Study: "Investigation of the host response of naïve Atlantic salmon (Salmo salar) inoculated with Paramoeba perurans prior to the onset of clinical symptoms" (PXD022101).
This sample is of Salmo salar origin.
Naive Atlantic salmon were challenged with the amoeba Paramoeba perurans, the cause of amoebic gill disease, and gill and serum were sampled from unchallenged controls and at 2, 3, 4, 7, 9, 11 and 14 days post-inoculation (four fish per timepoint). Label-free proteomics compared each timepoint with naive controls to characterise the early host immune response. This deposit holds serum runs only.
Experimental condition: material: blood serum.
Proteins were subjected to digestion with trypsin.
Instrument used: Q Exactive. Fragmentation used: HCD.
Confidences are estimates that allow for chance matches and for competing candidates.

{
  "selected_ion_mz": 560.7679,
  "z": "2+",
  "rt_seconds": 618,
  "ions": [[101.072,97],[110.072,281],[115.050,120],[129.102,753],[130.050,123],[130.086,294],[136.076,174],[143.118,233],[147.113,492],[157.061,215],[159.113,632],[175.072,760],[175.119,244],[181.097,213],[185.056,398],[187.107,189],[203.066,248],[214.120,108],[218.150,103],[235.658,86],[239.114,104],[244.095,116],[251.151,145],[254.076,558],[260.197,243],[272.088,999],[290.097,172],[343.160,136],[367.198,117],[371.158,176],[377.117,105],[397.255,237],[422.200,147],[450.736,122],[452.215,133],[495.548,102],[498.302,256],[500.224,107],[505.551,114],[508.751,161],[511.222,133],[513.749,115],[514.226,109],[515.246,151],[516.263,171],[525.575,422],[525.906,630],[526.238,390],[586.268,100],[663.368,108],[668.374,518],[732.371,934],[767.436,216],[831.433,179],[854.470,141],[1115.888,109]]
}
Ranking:
1. DSSVSM(+15.99)THLK [99%]
Matched intensity: 59%; Cleavages seen: 7 of 9; Source protein: Uncharacterized protein isoform X1 (LOC106606764, A0ABM3EY48); Protein positions: 26-35; Observed mass: 1119.521 Da; Order taken from the database: D1-S2, S5-M6
Assigned peaks: H immonium 110.07, y1-H2O 129.10, y1-NH3 130.09, y1 147.11, internal SV-CO 159.11, a2 175.07, b2-H2O 185.06, internal SV 187.11, b2 203.07, internal TH 239.11, internal HL 251.15, y2 260.20, b3-H2O 272.09, b3 290.10, b4-H2O 371.16, y3 397.26, y8-H2O++ 450.74, y4 498.30, y6-CH4SO 668.37, y6 732.37, y7-CH4SO 767.44, y7 831.43, y8-CH4SO 854.47